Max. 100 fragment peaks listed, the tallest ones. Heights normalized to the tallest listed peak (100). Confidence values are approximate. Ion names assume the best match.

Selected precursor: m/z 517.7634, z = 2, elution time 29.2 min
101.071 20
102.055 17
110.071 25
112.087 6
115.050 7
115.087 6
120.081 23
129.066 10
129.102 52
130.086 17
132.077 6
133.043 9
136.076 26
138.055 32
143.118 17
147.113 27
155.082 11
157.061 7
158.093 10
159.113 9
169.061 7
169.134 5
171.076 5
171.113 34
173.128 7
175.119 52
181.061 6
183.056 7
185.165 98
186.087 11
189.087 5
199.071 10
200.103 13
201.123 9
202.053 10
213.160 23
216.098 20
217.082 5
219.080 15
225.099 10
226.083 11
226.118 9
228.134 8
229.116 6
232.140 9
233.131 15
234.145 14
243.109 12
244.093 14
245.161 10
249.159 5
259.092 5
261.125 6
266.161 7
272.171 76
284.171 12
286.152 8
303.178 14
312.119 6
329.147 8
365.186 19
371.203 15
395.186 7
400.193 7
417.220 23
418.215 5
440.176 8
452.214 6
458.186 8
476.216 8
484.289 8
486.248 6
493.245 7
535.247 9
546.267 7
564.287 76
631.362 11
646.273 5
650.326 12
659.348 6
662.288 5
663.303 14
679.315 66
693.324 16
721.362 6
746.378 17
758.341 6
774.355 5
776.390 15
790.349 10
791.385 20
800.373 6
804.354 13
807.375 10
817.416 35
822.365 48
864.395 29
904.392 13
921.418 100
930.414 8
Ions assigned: y1 +K 147.113, y2 +S 234.145, y3 +M 365.186, y4 +Q 493.245, y5 +A 564.287, y6 +E 693.324, y7 +E 822.365, b2 +LV 213.160, y1-H2O 129.102, y1-NH3 130.086, y4-NH3 476.216, y5-H2O 546.267, y7-H2O 804.354, y8-H2O++ 452.214, a2 185.165, EAQ internal 329.147, EEAQ internal 458.186, immonium Q 101.071, immonium E 102.055
Best match: LVEEAQMSK (99%)
Calculated mass: 1033.5114 Da
Mass error: +0.8 ppm
Bonds covered: 7 of 8
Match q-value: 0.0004
Protein: Copper-transporting ATPase 2 (ATP7B, P35670)
Residues: 902-910
Stretches of unproven order: L1-V2
Probable second peptide in the scan: LGGQDFNQR, charge 2, m/z 517.76; its peaks: b2 171.113, y1 175.119, b3 228.134, y2 303.178, y3 417.220, y5 679.315, y6 807.375, y7 864.395, y8 921.418

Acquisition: Sample source (organism): Homo sapiens. Recorded for this sample: strain: VCaP; material: prostate cancer cell line. The protein sample was treated with trypsin for digestion. The instrument in this experiment was Q Exactive Plus; ions were fragmented by HCD.